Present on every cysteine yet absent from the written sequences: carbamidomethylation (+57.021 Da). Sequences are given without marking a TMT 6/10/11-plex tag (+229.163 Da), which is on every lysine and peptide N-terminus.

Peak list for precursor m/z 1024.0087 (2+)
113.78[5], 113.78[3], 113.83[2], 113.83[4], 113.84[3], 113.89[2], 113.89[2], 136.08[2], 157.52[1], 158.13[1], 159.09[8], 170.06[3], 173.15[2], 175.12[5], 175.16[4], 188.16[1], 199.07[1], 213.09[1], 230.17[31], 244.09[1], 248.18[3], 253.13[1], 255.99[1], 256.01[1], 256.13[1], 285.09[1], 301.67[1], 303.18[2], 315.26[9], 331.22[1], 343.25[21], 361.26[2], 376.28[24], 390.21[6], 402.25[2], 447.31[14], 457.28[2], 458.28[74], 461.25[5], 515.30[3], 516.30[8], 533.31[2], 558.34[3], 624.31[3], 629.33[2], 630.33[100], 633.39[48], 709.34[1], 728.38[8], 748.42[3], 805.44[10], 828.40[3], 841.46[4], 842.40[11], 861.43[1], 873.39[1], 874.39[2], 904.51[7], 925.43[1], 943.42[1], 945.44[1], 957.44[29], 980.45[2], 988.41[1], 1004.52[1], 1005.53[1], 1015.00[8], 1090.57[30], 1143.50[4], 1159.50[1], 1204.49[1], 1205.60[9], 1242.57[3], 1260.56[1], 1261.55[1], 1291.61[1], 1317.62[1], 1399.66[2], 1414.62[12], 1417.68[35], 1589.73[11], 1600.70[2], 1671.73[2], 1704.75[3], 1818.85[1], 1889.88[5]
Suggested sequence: IDGDPDDGEVGDWAK
Posterior probability: 99%
Calculated mass: 2045.9948 Da; Share of listed intensity explained: 79%; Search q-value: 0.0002; Protein match: Flavodoxin (DQK91_10335, A0A6P1ZH82); Protein positions: 126-140; Organism: Oceanidesulfovibrio marinus; Measured neutral mass: 2046.003 Da
Fragment annotation:
Imm-W	159.09
internal-DP	213.09
whole tag	230.17
a1	315.26
b1	343.25
y1	376.28
y2	447.31
b2	458.28
b3	515.30
b4	630.33
y3	633.39
y11 2+	709.34
y4	748.42
y5	805.44
b6	842.40
y6	904.51
b7	957.44
precursor-H2O 2+	1015.00
y8	1090.57
b9	1143.50
y9	1205.60
b10	1242.57
y11-H2O	1399.66
b12	1414.62
y11	1417.68
y13	1589.73
b13	1600.70
b14	1671.73
y14	1704.75

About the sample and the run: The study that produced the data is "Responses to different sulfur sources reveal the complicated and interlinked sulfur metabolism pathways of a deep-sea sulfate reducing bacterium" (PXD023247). The sample was sourced from Oceanidesulfovibrio marinus. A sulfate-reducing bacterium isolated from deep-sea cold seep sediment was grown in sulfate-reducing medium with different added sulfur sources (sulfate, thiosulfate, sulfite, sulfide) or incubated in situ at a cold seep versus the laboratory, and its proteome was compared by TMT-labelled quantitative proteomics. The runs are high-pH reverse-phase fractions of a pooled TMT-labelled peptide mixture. Recorded for this sample: run type: fraction series; strain: CS1; material: cells. Protease: trypsin. Acquisition details: instrument Q Exactive Plus, fragmentation HCD.